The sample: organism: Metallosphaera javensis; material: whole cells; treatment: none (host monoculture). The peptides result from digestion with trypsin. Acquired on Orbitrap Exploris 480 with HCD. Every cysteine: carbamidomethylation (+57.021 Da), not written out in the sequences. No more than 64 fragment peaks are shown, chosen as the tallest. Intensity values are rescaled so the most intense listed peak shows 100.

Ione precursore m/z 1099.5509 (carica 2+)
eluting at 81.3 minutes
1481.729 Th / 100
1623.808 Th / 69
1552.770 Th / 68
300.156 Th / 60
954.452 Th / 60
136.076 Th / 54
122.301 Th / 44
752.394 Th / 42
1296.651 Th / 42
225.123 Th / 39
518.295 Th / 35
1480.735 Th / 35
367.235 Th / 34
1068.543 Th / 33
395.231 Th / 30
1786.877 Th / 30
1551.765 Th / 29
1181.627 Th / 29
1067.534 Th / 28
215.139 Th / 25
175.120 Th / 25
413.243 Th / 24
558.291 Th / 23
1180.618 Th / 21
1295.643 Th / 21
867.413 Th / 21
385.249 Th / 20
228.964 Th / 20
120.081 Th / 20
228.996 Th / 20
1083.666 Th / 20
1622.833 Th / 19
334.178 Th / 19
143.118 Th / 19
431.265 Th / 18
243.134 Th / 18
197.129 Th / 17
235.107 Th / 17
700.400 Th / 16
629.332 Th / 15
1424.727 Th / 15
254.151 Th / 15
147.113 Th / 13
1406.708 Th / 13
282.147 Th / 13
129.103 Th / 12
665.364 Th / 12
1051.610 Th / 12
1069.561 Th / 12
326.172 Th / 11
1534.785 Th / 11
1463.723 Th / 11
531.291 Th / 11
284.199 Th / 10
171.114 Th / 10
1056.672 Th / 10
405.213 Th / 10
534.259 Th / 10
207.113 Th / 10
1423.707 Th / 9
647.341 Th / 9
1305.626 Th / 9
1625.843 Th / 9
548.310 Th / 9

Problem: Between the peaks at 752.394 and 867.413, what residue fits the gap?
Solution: Spacing 115.019 -> aspartate (D), residue mass 115.027.

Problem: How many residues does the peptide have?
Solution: It contains 21 residues.

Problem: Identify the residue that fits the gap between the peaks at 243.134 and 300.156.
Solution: A difference of 57.022 is observed; it matches glycine (G), residue mass 57.021.

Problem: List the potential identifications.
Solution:
* ELGLYAAGQDLLSDSFSGNLK (99%)

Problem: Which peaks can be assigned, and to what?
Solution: y1 = 147.113, y4 = 431.265, y5 = 518.295, y6 = 665.364, y7 = 752.394, y8 = 867.413, y9 = 954.452, y10 = 1067.534, y11 = 1180.618, y12 = 1295.643, y13 = 1423.707, y14 = 1480.735, y15 = 1551.765, b2 = 243.134, b3 = 300.156, b4 = 413.243, b6 = 647.341, y1-18 = 129.103, y14-17 = 1463.723, b2-18 = 225.123, b3-18 = 282.147, b4-18 = 395.231, b5-18 = 558.291, b6-18 = 629.332, a2 = 215.139, internal LG-28 = 143.118, internal LG = 171.114, internal YA-28 = 207.113, internal YA = 235.107, internal LGL = 284.199, internal GLY = 334.178, internal GLYA = 405.213, imm. F = 120.081, imm. Y = 136.076, y10+i = 1068.543, y11+i = 1181.627